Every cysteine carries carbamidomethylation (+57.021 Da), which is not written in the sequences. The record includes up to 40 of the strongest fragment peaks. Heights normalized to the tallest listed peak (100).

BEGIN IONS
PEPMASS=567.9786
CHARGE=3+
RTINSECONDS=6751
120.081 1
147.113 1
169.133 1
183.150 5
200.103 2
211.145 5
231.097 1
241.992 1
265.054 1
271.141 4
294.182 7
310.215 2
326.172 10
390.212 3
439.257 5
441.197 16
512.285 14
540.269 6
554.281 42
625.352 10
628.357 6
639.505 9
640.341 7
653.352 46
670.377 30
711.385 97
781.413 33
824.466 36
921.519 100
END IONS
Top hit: LPVEDVQPLAQAFFK, 0.99
Monoisotopic mass: 1700.9138 Da | Precursor error: +0.1 ppm | Explained intensity: 87% | Protein's organism: Homo sapiens | Measured neutral mass: 1700.914 Da
Identified fragments: 120.08 (imm F), 147.11 (y1), 183.15 (a2), 200.10 (int AQ), 211.15 (b2), 271.14 (int AQA), 294.18 (y2), 310.22 (b3), 326.17 (int PVE), 439.26 (b4), 441.20 (int PVED), 512.29 (y4), 540.27 (int PVEDV), 554.28 (b5), 640.34 (y5), 653.35 (b6), 711.39 (y6), 781.41 (b7), 824.47 (y7), 921.52 (y8)

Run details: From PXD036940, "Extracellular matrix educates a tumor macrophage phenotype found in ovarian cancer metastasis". The sample was obtained from Homo sapiens. Decellularized tissue sections; ECM enriched, solubilized in 8 M urea, reduced, alkylated, Lys-C and trypsin digested; label-free nanoUPLC-MS/MS (Orbitrap), Mascot search. Recorded for this sample: clinical group: ovarian cancer metastasis; extract: ECM enrichment, urea solubilization, trypsin digest. Digestion: trypsin. The data come from Q Exactive.